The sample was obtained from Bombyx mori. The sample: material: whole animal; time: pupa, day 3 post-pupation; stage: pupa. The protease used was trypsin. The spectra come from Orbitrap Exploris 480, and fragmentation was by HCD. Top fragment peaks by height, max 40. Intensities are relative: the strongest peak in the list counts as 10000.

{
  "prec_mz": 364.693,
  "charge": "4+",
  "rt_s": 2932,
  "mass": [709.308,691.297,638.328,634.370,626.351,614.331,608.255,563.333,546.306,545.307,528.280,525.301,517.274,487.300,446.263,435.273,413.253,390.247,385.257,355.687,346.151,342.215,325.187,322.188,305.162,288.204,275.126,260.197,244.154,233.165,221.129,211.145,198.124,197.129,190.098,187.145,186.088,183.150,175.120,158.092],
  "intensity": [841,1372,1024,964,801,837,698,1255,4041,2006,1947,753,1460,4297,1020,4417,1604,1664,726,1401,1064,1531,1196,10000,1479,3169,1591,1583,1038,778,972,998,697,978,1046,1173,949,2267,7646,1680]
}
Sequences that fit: {"HHEGFTLFPSKR": "firm"}
Mods: none
Share of listed intensity explained: 30%
Cleavages seen: 7 of 11
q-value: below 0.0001
Source protein: Putative alpha-L-fucosidase (BmFucA, A0A8D5Y487)
Protein positions: 134-145
Neutral mass: 1454.743 Da
Stretches of unproven order: E3-F5, S10-K11
Fragment assignments: 175.120 is y1, 487.300 is y4, 158.092 is y1-NH3, 390.247 is y3, 275.126 is b2, 691.297 is b6-H2O, 346.151 is b6-H2O++, 244.154 is y4++, 634.370 is y5, 709.308 is b6, 608.255 is b5
Probable second peptide in the scan: KVNADQLFR/3 at m/z 364.21, with 322.188 is y2, 342.215 is b3, 413.253 is b4, 435.273 is y3, 528.280 is b5, 563.333 is y4